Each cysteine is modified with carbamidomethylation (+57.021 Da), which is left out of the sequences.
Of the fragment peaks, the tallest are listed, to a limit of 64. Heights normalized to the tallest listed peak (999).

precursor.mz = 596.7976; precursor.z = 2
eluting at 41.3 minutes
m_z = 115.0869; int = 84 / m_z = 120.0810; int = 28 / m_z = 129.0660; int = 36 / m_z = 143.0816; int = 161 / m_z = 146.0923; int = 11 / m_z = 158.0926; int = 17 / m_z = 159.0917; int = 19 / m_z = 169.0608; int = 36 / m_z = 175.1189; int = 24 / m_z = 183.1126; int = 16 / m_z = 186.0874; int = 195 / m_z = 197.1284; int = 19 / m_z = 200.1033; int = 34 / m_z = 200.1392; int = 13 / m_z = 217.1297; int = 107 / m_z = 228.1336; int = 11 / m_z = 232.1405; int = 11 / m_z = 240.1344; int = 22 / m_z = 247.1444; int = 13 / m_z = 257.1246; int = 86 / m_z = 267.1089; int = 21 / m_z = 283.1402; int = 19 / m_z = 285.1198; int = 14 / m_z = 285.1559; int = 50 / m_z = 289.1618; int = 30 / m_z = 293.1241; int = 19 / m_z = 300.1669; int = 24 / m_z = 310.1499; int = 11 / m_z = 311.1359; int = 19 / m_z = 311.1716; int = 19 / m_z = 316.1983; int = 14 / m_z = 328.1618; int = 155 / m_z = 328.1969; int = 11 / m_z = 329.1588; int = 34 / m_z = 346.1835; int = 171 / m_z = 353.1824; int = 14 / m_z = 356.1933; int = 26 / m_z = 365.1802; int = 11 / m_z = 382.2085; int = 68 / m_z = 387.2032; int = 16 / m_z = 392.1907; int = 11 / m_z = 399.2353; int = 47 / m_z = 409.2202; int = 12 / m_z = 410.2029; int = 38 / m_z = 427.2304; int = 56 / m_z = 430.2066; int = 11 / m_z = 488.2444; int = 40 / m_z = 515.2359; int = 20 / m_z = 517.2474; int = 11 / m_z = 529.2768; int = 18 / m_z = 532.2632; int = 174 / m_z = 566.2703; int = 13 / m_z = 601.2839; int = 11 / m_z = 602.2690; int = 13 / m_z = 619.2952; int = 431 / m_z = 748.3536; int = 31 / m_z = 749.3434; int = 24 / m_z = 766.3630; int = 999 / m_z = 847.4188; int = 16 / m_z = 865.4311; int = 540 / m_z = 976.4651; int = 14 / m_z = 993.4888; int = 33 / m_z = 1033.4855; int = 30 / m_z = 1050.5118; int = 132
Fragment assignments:
m/z 175.1189: y1+
m/z 232.1405: y2+
m/z 289.1618: y3+
m/z 346.1835: y4+
m/z 532.2632: y5+
m/z 619.2952: y6+
m/z 310.1499: y6++
m/z 766.3630: y7+
m/z 865.4311: y8+
m/z 993.4888: y9+
m/z 1050.5118: y10+
m/z 143.0816: b2+
m/z 200.1033: b3+
m/z 328.1618: b4+
m/z 427.2304: b5+
m/z 158.0926: y1-NH3+
m/z 329.1588: y4-NH3+
m/z 515.2359: y5-NH3+
m/z 601.2839: y6-H2O+
m/z 602.2690: y6-NH3+
m/z 748.3536: y7-H2O+
m/z 749.3434: y7-NH3+
m/z 976.4651: y9-NH3+
m/z 488.2444: y9-H2O++
m/z 1033.4855: y10-NH3+
m/z 517.2474: y10-NH3++
m/z 311.1359: b4-NH3+
m/z 409.2202: b5-H2O+
m/z 410.2029: b5-NH3+
m/z 115.0869: a2+
m/z 300.1669: a4+
m/z 399.2353: a5+
m/z 129.0660: internal AG
m/z 186.0874: internal GQ
m/z 200.1392: internal QV-CO
m/z 228.1336: internal QV
m/z 247.1444: internal VF
m/z 257.1246: internal AGQ
m/z 285.1559: internal GQV
m/z 356.1933: internal AGQV
m/z 120.0810: F immonium
m/z 159.0917: W immonium
Matches:
- AAGQVFSWGGGR (0.99)
Chemical formula: C53H77N17O15; Backbone bonds with an ion: 10 of 11; From protein: RCC1 domain-containing protein 1 (RCCD1, A6NED2); Location: 175-186; Protein's organism: Homo sapiens; Residues the ladder does not order: none

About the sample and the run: The sample comes from Homo sapiens. Dissociation method: HCD.